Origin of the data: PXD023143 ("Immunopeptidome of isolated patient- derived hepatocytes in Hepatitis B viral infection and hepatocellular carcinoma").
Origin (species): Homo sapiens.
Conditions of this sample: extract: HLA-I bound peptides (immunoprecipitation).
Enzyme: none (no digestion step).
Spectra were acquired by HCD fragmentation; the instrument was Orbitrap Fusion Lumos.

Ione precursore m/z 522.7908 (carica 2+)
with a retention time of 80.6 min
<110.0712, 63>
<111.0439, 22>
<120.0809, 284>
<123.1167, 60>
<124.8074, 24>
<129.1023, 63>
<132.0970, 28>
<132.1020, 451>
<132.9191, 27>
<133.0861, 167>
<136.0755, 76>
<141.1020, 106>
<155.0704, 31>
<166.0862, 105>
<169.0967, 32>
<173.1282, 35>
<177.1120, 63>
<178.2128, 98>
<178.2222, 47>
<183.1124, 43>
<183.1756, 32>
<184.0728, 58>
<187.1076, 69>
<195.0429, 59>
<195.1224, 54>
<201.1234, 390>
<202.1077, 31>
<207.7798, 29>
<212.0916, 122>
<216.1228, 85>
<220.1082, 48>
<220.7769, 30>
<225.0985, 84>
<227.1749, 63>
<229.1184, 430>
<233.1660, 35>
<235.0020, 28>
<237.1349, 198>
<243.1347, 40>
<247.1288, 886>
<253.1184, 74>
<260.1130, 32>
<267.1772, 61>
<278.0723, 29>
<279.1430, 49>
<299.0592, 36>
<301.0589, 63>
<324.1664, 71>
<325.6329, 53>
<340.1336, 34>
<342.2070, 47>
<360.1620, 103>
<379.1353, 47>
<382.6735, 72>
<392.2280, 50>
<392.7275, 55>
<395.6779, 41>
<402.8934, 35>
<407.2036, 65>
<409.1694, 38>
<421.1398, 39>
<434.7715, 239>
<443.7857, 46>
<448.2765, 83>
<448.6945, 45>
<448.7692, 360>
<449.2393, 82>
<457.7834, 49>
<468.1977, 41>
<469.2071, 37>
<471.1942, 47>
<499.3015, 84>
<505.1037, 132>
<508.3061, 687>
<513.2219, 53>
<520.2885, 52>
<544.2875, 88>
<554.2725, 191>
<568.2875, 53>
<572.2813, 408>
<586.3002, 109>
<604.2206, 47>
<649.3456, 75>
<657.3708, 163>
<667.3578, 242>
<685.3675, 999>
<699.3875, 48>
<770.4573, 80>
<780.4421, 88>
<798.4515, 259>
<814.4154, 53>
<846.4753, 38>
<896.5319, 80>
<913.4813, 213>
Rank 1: VHSTFLIDL [secure, 99%]
PTMs: none | Share of listed intensity explained: 49% | Bonds covered: 6 of 8 | Precursor neutral mass: 1043.567 Da | Residues the ladder does not order: V1-H2, T4-F5
Annotation: y1 at 132.1020, y2 at 247.1288, b2 at 237.1349, b3 at 324.1664, b5 at 572.2813, b6 at 685.3675, b7 at 798.4515, b8 at 913.4813, y2-H2O at 229.1184, b4-H2O at 407.2036, b5-H2O at 554.2725, b6-H2O at 667.3578, b7-H2O at 780.4421, a5 at 544.2875, a6 at 657.3708, a7 at 770.4573, internal-HS at 225.0985, internal-LI at 227.1749, internal-STFL at 449.2393, immonium H at 110.0712, immonium F at 120.0809